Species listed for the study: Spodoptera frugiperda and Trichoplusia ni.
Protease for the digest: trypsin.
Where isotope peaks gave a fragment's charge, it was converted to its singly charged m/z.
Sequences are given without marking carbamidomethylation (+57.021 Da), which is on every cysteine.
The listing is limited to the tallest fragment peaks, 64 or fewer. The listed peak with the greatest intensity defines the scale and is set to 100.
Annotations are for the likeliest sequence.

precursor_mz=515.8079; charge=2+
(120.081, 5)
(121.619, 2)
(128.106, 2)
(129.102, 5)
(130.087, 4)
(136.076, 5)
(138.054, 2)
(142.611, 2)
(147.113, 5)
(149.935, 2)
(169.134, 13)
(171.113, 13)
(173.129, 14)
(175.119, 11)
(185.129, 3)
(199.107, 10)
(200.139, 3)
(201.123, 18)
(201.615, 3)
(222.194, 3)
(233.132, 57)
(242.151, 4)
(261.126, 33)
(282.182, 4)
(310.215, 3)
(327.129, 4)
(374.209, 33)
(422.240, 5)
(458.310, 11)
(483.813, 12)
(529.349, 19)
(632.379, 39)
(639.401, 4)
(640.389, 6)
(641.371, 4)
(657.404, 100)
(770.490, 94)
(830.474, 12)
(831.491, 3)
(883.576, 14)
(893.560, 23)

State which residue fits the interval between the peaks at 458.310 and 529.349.
The gap comes to 71.039. The residue that fits is alanine (A), residue mass 71.037.

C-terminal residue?
The residue is arginine (R).

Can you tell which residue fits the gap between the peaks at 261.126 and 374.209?
With a residue mass of 113.084, leucine or isoleucine (L/I) matches the gap of 113.083.

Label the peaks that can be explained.
175.12 y1; 185.13 int AI; 233.13 a2; 242.15 int IQ; 261.13 b2; 310.22 b3-64; 374.21 b3; 458.31 y4; 483.81 prec-64(2+); 529.35 y5; 640.39 y6-17; 657.40 y6; 770.49 y7; 883.58 y8

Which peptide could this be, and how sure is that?
M[Oxidation]LIQAAIVR (very strong, 99%)

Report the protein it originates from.
Cullin-1 (LOC118279685, A0A9R0E4L5, Spodoptera frugiperda), residues 728 to 736; it is shared, with other genes numbering 3.